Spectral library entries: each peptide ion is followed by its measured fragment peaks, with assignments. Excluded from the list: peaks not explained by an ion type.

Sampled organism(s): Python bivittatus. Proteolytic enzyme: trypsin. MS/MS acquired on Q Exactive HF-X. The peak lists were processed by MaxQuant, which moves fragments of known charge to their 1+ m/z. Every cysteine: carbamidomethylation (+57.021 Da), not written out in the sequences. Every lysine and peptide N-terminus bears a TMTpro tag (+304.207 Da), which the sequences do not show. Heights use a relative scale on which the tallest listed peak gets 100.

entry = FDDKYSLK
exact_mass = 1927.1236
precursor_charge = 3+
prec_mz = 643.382
#mz;relative abundance;Annotation
305.214;24;intact tag
451.320;41;y1
564.404;13;y2
567.310;19;b2
651.435;18;y3
682.336;27;b3
814.499;13;y4
1246.800;23;y5
1361.828;10;y6
1928.133;100;prec
Probability correct: 99%

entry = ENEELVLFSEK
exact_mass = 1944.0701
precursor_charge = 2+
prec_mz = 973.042
#mz;relative abundance;Annotation
120.081;4;F immonium
305.214;14;intact tag
434.257;13;b1
451.320;30;y1
548.300;4;b2
580.363;9;y2
667.395;22;y3
677.343;8;b3
806.386;23;b4
814.463;22;y4
891.477;3;a5
919.469;31;b5
927.547;25;y5
990.542;5;a6
1018.538;40;b6
1026.616;9;y6
1131.622;26;b7
1139.701;8;y7
1268.743;3;y8
1278.693;11;b8
1476.755;3;b10-H2O
1511.827;3;y10
1945.078;100;prec
Probability correct: 99%

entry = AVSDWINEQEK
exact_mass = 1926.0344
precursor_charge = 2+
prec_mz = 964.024
#mz;relative abundance;Annotation
305.214;19;intact tag
348.257;7;a1
376.252;30;b1
451.320;30;y1
475.320;20;b2
562.352;9;b3
580.363;13;y2
677.379;44;b4
708.421;14;y3
835.465;6;a5
837.464;10;y4
863.459;23;b5
934.480;6;y5-NH3
951.508;26;y5
976.542;20;b6
1064.592;10;y6
1090.591;10;b7
1219.629;11;b8
1250.670;20;y7
1347.688;8;b9
1452.730;10;y9
1476.730;7;b10
1551.802;6;y10
1927.043;100;prec
Probability correct: 99%

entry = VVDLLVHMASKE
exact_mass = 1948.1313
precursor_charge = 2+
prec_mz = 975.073
#mz;relative abundance;Annotation
110.072;5;H immonium
305.214;11;intact tag
376.288;6;a1
404.283;19;b1
503.350;8;b2
580.362;7;y2
618.378;22;b3
667.394;11;y3
731.462;16;b4
738.432;13;y4
844.547;26;b5
869.472;16;y5
943.615;23;b6
1006.531;29;y6
1080.674;13;b7
1105.599;11;y7
1211.713;6;b8
1218.687;5;y8
1282.751;6;b9
1331.766;9;y9
1446.795;5;y10
1545.864;7;y11
1802.084;5;b11
1949.138;100;prec
Probability correct: 99%